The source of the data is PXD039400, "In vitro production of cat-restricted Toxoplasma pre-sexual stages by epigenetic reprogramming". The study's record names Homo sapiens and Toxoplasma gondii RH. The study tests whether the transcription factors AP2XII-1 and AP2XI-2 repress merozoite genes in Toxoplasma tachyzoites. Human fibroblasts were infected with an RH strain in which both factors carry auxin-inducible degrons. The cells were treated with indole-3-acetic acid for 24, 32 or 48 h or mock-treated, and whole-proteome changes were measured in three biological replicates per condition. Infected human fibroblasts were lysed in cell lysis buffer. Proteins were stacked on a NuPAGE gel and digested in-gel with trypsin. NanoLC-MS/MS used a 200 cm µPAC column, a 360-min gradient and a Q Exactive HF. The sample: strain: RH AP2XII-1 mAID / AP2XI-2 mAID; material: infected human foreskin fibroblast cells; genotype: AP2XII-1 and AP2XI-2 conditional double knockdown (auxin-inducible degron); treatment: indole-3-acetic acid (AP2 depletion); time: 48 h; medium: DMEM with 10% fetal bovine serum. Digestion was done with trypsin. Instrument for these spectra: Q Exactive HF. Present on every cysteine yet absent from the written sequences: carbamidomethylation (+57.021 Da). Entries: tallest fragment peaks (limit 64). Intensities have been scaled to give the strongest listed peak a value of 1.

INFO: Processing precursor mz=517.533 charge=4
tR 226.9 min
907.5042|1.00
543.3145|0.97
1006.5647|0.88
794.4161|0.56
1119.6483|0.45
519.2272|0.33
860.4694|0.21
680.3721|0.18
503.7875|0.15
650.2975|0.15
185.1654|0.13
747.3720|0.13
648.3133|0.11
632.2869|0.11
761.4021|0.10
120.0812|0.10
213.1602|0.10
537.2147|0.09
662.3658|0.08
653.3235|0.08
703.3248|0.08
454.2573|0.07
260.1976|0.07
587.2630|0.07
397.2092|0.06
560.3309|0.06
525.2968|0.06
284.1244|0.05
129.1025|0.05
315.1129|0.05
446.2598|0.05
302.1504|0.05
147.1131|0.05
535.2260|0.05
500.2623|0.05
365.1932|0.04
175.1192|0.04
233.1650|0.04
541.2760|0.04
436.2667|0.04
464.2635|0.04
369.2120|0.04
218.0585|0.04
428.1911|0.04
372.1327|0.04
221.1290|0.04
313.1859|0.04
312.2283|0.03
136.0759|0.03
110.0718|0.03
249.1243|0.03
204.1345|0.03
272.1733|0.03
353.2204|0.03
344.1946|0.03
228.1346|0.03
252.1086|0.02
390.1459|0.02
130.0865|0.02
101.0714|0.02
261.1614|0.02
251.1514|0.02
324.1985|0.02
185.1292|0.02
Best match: GCATFLAQVIVLNHPGEIK
Assignment confidence: 99%
Mods: only the fixed ones; Formula: C93H151N25O26S; Matched intensity: 79%; Protein: Elongation factor 1-alpha (BN1205_013060, A0A0F7US18); Position in protein: 322-340; Precursor neutral mass: 2066.103 Da; Residues the ladder does not order: G1-C2, A3-T4, A7-V9, G16-E17
Fragment annotation:
* 101.07 = Q immonium
* 110.07 = H immonium
* 120.08 = F immonium
* 129.10 = y1-H2O
* 130.09 = y1-NH3
* 147.11 = y1
* 185.13 = LA internal
* 185.17 = VI-CO internal
* 213.16 = VI internal
* 218.06 = b2
* 221.13 = TF-CO internal
* 228.13 = QV internal
* 233.17 = FL-CO internal
* 249.12 = TF internal
* 252.11 = NH internal
* 260.20 = y2
* 261.16 = FL internal
* 284.12 = PGE internal
* 312.23 = VIV internal
* 313.19 = LAQ internal
* 365.19 = LNH internal
* 372.13 = b4-H2O
* 390.15 = b4
* 397.21 = PGEI internal
* 446.26 = y4
* 454.26 = y8^2
* 464.26 = VLNH internal
* 503.79 = y9^2
* 525.30 = y5-H2O
* 537.21 = b5
* 543.31 = y5
* 560.33 = y10^2
* 632.29 = b6-H2O
* 650.30 = b6
* 662.37 = y6-H2O
* 680.37 = y6
* 703.32 = b7-H2O
* 794.42 = y7
* 907.50 = y8
* 1006.56 = y9
* 1119.65 = y10